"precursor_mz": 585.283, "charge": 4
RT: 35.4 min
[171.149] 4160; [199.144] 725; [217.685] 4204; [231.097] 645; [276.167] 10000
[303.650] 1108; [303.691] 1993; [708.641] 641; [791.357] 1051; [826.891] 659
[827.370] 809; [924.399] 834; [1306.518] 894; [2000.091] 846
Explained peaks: {"a2": 171.149, "b2": 199.144, "internal ET": 231.097, "y2": 276.167, "y12^2": 791.357, "y13^2": 826.891}
Match: VVEETKAHYEETRFPMDTR
How sure: low, 60%

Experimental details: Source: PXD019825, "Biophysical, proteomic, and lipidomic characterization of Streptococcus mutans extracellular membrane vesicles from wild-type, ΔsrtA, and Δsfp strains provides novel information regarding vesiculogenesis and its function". The sample is from Streptococcus mutans serotype C. The sample: material: cytoplasmic membrane; medium: Terleckyj defined medium; genotype: wild type. The enzyme used for digestion was trypsin. These spectra were measured on Q Exactive HF.